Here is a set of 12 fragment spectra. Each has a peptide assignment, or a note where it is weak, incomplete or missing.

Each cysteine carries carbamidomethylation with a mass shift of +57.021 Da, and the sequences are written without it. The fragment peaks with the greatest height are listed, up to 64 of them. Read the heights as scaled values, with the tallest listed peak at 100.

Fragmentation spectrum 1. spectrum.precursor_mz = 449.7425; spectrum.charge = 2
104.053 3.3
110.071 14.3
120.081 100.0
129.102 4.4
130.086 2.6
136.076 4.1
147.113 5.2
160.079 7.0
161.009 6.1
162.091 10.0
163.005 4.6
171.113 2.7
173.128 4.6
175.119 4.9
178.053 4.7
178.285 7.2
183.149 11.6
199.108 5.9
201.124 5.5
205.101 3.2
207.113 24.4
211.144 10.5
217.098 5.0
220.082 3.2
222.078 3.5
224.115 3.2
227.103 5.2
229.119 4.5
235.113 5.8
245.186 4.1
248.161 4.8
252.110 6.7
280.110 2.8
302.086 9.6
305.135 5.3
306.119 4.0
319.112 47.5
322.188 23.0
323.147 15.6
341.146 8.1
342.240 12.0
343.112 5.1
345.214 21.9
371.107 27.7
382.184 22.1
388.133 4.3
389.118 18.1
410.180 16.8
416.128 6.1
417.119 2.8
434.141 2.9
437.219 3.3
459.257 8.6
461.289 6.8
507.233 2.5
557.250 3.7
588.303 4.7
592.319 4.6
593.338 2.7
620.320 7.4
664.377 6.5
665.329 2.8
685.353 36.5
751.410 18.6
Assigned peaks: 245.186 y2, 342.240 y3, 593.338 y5, 664.377 y6, 751.410 y7, 557.250 b5, 461.289 y4-H2O, 217.098 b2-H2O, 207.113 a2, 323.147 int. ANH, 410.180 int. SANH, 110.071 imm H, 120.081 imm F
Rank 1: FSANHPLL (prob. 80%)

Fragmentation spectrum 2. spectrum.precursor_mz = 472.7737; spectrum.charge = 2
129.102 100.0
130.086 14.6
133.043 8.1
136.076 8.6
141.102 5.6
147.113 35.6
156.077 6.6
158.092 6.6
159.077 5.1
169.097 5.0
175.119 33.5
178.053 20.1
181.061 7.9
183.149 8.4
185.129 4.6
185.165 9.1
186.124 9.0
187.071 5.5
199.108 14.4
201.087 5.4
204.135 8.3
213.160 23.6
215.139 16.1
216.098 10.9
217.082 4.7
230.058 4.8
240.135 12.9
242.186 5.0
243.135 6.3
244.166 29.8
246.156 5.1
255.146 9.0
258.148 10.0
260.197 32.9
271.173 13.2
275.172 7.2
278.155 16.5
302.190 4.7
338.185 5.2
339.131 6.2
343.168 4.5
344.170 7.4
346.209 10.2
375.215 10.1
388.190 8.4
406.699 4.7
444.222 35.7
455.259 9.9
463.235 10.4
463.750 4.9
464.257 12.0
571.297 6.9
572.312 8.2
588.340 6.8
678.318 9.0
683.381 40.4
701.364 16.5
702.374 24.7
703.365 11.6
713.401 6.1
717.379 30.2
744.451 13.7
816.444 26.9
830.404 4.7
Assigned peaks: 147.113 y1, 204.135 y2, 275.172 y3, 346.209 y4, 588.340 y6, 717.379 y7, 816.444 y8, 129.102 y1-H2O, 130.086 y1-NH3, 186.124 y2-H2O, 258.148 y3-NH3, 464.257 precursor-NH3^2
Rank 1: KVEEIAAGK (prob. 99%)
Precursor mass error: -1.1 ppm; Order not shown by the fragments: E4-I5

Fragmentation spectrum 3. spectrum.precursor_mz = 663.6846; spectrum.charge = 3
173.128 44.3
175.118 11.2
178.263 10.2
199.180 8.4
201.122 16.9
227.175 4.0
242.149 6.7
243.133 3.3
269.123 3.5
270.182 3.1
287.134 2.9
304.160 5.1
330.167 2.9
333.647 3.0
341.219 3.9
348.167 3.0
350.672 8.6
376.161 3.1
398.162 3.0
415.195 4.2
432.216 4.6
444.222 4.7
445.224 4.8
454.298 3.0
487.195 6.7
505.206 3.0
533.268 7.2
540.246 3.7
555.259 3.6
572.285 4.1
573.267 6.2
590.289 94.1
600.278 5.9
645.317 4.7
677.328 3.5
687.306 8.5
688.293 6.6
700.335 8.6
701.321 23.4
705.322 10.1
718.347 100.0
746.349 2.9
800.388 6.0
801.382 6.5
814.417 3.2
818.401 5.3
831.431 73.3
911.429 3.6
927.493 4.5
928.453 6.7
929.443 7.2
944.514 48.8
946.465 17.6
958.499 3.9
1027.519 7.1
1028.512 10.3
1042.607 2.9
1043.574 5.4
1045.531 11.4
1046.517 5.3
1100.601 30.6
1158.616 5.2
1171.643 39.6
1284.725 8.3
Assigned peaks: nothing assigned
Rank 1: none found

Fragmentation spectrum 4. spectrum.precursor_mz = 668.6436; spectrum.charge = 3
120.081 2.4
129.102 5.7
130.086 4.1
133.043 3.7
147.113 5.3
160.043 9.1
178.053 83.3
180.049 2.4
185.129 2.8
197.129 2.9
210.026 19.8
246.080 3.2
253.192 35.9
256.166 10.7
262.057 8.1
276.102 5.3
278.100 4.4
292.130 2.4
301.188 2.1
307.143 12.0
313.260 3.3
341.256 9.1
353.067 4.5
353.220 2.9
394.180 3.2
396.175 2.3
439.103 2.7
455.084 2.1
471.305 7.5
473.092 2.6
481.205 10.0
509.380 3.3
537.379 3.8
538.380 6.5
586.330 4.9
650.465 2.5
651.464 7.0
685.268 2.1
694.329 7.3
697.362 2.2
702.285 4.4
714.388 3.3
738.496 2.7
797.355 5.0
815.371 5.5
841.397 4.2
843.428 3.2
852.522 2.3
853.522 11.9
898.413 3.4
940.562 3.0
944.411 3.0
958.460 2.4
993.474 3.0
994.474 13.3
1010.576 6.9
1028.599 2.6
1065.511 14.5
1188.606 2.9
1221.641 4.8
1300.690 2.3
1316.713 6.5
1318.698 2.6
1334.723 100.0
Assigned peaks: 147.113 y1, 471.305 y4, 586.330 y5, 714.388 y6, 843.428 y7, 958.460 y8, 841.397 y14^2, 702.285 b6, 815.371 b7, 944.411 b8, 129.102 y1-H2O, 130.086 y1-NH3, 697.362 y6-NH3, 797.355 b7-H2O, 120.081 imm F
Rank 1: SSFHQDLETDEQDARPK at M+1 (prob. 90%)
Order not shown by the fragments: S1-F3, H4-D6, A14-P16

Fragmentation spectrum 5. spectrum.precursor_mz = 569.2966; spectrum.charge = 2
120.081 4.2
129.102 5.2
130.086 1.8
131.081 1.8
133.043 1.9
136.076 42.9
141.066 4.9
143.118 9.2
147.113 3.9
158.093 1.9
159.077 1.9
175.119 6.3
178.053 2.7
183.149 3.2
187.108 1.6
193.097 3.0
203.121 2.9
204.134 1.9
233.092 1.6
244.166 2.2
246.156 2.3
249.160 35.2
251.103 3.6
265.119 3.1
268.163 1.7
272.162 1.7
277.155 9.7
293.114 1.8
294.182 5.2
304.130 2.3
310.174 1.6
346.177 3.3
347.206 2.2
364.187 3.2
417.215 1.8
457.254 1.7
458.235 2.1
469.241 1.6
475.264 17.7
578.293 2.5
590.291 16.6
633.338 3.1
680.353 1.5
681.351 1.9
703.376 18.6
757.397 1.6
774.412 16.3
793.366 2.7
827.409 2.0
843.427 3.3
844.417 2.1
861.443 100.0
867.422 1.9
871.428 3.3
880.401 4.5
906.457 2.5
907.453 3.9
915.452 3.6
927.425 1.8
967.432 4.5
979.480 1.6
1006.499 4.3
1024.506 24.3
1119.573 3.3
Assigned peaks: 175.119 y1, 246.156 y2, 347.206 y3, 475.264 y4, 590.291 y5, 703.376 y6, 774.412 y7, 861.443 y8, 1024.506 y9, 277.155 b2, 364.187 b3, 158.093 y1-NH3, 457.254 y4-H2O, 458.235 y4-NH3, 843.427 y8-H2O, 844.417 y8-NH3, 1006.499 y9-H2O, 346.177 b3-H2O, 417.215 b4-H2O, 249.160 a2, 131.081 int. SA-CO, 141.066 int. SA-H2O, 159.077 int. SA, 233.092 int. YS-H2O, 251.103 int. YS, 272.162 int. SAL, 136.076 imm Y
Rank 1: IYSALDQTAR (prob. 99%)
Precursor mass error: -3.5 ppm; Order not shown by the fragments: none

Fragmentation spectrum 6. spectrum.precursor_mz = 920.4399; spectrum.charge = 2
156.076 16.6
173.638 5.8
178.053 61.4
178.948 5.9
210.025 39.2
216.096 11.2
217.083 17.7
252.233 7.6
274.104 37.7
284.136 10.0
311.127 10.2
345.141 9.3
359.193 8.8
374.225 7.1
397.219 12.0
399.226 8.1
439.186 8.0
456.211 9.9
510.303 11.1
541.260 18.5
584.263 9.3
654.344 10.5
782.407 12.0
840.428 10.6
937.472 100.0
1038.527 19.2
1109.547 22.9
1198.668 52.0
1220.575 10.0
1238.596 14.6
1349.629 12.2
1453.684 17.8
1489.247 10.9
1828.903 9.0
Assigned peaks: 156.076 y1, 284.136 y2, 397.219 y3, 510.303 y4, 840.428 y7, 937.472 y8, 1038.527 y9, 1109.547 y10, 1238.596 y11, 1453.684 y13, 217.083 b2, 274.104 b3, 1220.575 y11-H2O, 1349.629 y12-NH3, 456.211 b5-H2O, 584.263 b6-H2O, 216.096 int. SQ, 345.141 int. SQE, 541.260 int. PSQDL, 654.344 int. PSQDLI
Rank 1: SEGLSQEATPSQDLIQH (prob. 99%)
Precursor mass error: +0.3 ppm; Order not shown by the fragments: S1-E2, S5-Q6, S11-D13

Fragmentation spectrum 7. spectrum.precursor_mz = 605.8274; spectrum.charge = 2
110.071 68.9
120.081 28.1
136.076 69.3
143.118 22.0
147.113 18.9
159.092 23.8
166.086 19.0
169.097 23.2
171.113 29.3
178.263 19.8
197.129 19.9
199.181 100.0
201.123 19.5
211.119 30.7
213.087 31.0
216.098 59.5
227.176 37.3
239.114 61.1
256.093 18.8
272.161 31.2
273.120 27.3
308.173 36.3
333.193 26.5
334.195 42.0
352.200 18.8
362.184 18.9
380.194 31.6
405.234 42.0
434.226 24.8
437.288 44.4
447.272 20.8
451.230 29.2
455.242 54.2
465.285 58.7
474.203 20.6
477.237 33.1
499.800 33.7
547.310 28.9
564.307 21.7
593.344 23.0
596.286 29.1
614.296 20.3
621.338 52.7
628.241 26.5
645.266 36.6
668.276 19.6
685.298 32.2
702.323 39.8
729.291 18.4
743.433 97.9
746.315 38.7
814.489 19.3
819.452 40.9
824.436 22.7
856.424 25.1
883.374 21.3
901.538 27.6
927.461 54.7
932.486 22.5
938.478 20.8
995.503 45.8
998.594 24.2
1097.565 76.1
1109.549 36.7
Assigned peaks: 166.086 y1, 477.237 y4, 614.296 y5, 856.424 y7, 927.461 y8, 1097.565 y10, 171.113 b2, 596.286 y5-H2O, 143.118 a2, 110.071 imm H, 120.081 imm F
Rank 1: IGLAELHPDVF (prob. 99%)
Precursor mass error: +0.7 ppm; Order not shown by the fragments: E5-L6, P8-V10

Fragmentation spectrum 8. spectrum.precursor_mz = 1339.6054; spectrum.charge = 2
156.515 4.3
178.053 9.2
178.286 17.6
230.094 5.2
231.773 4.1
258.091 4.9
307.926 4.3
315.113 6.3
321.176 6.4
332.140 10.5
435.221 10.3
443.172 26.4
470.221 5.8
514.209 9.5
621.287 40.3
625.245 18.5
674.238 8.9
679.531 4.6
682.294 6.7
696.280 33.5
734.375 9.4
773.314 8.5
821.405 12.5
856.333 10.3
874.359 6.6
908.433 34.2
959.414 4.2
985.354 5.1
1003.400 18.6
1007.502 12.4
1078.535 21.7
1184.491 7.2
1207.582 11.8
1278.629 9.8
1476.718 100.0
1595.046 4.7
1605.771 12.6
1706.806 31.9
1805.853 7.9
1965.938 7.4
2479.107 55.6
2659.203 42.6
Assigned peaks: 321.176 y3, 435.221 y4, 621.287 y6, 734.375 y7, 821.405 y8, 908.433 y9, 1007.502 y10, 1078.535 y11, 1207.582 y12, 1278.629 y13, 1476.718 y15, 1605.771 y16, 1706.806 y17, 1805.853 y18, 1965.938 y19, 2479.107 y24, 514.209 b5, 625.245 b6-NH3, 696.280 b7-NH3, 1184.491 b11-H2O, 230.094 int. PC-CO, 258.091 int. PC, 315.113 int. PCG, 443.172 int. PCGQ, 674.238 int. PCGQAC
Rank 1: QAPCGQACVTEPTAEAVSSIGENSSK (prob. 99%)
Precursor mass error: +0.1 ppm; Order not shown by the fragments: Q1-A2, P3-G5, Q6-A7, P12-T13, G21-E22, S24-K26

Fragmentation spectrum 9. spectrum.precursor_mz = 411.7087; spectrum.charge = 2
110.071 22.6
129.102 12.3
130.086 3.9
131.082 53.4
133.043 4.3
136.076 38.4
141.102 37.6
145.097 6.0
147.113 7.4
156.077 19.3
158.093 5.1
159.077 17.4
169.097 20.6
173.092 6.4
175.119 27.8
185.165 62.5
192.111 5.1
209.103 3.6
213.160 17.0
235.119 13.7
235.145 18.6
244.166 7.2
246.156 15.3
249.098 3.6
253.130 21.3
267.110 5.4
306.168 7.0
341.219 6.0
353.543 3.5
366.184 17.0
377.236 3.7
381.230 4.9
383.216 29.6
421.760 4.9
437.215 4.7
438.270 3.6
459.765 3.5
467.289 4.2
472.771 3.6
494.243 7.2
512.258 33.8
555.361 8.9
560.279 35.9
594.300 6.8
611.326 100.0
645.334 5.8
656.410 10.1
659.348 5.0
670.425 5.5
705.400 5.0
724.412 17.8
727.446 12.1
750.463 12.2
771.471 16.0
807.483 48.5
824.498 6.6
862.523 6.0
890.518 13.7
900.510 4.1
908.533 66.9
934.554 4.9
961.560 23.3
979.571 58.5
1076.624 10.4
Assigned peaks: 173.092 y2, 611.326 y8, 437.215 b6, 494.243 b7
Rank 1: GPGAGPGVGGP (prob. 35%)

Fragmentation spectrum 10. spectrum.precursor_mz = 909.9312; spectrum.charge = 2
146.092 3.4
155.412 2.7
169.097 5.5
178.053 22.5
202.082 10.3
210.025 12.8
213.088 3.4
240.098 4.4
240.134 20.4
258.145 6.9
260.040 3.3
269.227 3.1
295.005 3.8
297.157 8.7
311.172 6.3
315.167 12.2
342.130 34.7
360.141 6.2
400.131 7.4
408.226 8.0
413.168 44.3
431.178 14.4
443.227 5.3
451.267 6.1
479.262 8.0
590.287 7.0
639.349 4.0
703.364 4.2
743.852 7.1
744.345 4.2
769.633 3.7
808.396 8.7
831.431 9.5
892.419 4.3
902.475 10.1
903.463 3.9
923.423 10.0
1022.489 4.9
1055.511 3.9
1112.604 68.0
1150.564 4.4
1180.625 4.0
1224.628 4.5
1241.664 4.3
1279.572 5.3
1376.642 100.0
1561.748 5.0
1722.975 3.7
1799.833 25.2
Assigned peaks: 808.396 y7, 923.423 y8, 1022.489 y9, 1150.564 y10, 1376.642 y12, 202.082 b2, 315.167 b3, 443.227 b4, 743.852 y13-H2O^2, 744.345 y13-NH3^2, 297.157 b3-H2O
Rank 1: NSLQPEQVDSFQSSPR (prob. 99%)
Precursor mass error: -3.6 ppm; Order not shown by the fragments: N1-S2, P5-E6, S10-R16

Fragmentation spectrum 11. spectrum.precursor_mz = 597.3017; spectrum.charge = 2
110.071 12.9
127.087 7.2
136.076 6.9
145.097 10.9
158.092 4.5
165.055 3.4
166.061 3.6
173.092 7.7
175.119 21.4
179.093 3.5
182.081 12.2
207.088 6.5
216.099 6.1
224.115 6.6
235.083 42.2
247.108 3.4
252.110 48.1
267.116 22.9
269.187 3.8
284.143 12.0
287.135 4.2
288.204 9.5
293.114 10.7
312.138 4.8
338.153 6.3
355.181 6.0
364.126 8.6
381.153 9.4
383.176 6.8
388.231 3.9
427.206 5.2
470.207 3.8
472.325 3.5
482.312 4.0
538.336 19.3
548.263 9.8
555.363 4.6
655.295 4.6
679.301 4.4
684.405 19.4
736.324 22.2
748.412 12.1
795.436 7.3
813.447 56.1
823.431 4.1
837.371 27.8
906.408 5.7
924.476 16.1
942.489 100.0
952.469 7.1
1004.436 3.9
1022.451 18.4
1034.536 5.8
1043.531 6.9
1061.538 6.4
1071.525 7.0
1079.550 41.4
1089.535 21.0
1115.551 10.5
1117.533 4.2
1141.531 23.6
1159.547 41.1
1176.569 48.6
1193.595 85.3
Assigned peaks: 175.119 y1, 288.204 y2, 555.363 y5, 684.405 y6, 813.447 y7, 942.489 y8, 1079.550 y9, 252.110 b2, 381.153 b3, 158.092 y1-NH3, 538.336 y5-NH3, 795.436 y7-H2O, 924.476 y8-H2O, 1061.538 y9-H2O, 235.083 b2-NH3, 364.126 b3-NH3, 224.115 a2, 1193.595 precursor, 110.071 imm H
Rank 1: NHEEEIT[-18.0106]ALR (prob. 85%)
Precursor mass error: +4.4 ppm; Order not shown by the fragments: I6-A8

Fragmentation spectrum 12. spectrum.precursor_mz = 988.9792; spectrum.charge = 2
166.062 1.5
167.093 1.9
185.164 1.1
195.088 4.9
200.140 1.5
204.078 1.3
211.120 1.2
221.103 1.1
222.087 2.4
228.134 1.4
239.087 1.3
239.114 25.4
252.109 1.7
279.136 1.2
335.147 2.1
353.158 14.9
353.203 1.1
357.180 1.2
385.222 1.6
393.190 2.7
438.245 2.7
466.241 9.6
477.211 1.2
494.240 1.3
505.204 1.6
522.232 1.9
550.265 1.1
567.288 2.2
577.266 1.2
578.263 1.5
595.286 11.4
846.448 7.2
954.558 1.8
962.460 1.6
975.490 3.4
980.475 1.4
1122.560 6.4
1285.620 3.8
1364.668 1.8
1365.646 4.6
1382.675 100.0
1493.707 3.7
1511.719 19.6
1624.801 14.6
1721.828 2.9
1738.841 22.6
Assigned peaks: 385.222 y3, 846.448 y7, 975.490 y8, 1122.560 y9, 1285.620 y10, 1382.675 y11, 1511.719 y12, 1624.801 y13, 1738.841 y14, 239.114 b2, 353.158 b3, 466.241 b4, 595.286 b5, 1364.668 y11-H2O, 1365.646 y11-NH3, 1493.707 y12-H2O, 1721.828 y14-NH3, 221.103 b2-H2O, 335.147 b3-H2O, 578.263 b5-NH3, 211.120 a2, 438.245 a4, 567.288 a5, 980.475 precursor-NH3^2, 200.140 int. NL-CO, 228.134 int. NL, 252.109 int. HN, 357.180 int. NLE, 494.240 int. HNLE
Rank 1: THNLEPYFESFINN[-17.0265]LR (prob. 55%); or THNLEPYFESFIN[-17.0265]NLR (prob. 15%)
Positional isomers that this scan does not fully resolve.

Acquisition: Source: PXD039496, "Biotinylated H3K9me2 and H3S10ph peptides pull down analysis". Sample origin: Mus musculus. Digestion of the proteins employed trypsin. Instrument of acquisition: Orbitrap Fusion Lumos. Fragment m/z values are singly charged equivalents where a charge could be assigned, and as recorded otherwise.